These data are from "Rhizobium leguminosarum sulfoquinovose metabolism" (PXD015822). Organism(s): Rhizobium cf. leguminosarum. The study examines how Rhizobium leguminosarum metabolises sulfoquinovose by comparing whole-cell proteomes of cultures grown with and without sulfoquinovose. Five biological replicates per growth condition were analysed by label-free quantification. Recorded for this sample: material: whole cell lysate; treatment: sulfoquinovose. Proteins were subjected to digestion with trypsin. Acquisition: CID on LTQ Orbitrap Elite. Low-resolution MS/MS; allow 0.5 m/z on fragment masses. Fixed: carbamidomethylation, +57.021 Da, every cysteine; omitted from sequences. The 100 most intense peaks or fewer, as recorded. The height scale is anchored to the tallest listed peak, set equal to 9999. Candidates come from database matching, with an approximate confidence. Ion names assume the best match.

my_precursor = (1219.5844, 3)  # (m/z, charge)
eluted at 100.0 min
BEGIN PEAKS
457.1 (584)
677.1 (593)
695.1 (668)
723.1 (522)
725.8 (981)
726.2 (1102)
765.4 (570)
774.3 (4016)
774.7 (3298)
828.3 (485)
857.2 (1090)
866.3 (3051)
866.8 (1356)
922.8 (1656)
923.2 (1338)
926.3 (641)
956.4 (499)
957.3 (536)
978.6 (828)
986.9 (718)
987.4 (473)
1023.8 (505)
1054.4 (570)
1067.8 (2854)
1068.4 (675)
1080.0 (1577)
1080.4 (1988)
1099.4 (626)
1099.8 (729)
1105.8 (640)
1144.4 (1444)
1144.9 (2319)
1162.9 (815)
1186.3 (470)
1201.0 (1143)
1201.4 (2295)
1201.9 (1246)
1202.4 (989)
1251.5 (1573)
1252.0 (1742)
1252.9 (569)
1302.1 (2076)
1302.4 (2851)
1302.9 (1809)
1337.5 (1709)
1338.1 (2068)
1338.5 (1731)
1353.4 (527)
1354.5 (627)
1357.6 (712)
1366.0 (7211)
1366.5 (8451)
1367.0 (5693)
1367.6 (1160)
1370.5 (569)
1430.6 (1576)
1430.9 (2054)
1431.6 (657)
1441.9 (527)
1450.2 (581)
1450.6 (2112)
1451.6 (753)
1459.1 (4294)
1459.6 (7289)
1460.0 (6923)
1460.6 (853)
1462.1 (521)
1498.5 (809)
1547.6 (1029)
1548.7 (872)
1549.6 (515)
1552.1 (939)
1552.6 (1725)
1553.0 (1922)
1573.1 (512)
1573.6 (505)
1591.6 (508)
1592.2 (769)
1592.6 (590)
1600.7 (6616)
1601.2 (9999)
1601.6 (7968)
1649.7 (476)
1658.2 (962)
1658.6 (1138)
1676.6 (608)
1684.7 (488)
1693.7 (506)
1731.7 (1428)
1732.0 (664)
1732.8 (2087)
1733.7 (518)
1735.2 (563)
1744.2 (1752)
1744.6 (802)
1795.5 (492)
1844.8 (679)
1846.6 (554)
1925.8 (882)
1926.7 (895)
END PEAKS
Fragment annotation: 828.3 = y6, 956.4 = y7, 1450.6 = y11, 726.2 = y11^2, 1547.6 = y12, 774.3 = y12^2, 1731.7 = y14, 866.3 = y14^2, 1844.8 = y15, 923.2 = y15^2, 986.9 = y16^2, 1080.4 = y17^2, 1144.9 = y18^2, 1252.0 = y20^2, 1302.4 = y21^2, 1338.1 = y22^2, 1366.5 = y23^2, 1430.9 = y24^2, 1459.6 = y25^2, 1552.6 = y26^2, 1601.2 = y27^2, 1067.8 = y27^3, 1658.2 = y28^2, 1105.8 = y28^3, 1744.2 = y30^2, 1162.9 = y30^3, 457.1 = b5, 926.3 = b9, 1054.4 = b11, 1925.8 = b18, 1573.1 = b28^2, 1450.2 = y25-18^2, 1732.8 = b31-18^2, 1201.0 = y19^2 or b23^2, 1451.6 = y11 isotope, 1548.7 = y12 isotope, 1926.7 = b18 isotope
Peptide: VAGDNPWGEGATTLEWQLPSPPPYHQWEQLPR (0.99)
Modifications: none
Calculated monoisotopic mass: 3655.7484 Da
Error: -4.7 ppm
Explained intensity: 44%
Bonds covered: 20 of 31
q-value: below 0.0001